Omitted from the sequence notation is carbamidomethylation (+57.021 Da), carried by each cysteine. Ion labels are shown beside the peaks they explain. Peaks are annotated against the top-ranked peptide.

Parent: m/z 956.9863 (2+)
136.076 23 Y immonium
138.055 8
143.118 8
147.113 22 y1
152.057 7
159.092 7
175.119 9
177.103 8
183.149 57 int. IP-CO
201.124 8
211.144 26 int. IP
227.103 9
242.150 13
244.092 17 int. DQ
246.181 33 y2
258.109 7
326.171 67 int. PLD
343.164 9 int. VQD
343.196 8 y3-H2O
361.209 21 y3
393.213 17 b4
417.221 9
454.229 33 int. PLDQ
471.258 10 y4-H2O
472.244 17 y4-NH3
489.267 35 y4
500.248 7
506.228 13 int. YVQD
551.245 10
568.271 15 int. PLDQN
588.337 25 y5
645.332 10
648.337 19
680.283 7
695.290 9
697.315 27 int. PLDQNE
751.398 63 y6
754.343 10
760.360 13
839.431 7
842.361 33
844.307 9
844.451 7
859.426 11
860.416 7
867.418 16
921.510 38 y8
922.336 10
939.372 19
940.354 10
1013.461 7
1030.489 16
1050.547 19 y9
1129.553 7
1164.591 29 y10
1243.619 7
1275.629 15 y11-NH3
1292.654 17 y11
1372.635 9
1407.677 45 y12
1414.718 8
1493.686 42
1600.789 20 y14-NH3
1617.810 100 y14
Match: Q(-nh3)AIPLDQNEGIYVQDVK (70%)

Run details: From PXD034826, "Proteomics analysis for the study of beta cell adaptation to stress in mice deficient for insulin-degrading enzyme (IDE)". The sample is from Mus musculus. The study asks how deficiency of insulin-degrading enzyme (IDE) affects protein homeostasis and the unfolded protein response in pancreatic beta cells. Islets from three IDE knockout and three wild-type non-obese diabetic (NOD) mice were compared by label-free proteomics, each sample injected three times. The digesting enzyme was trypsin. The instrument in this experiment was timsTOF. The software merged each recognised isotope cluster into one peak at charge 1.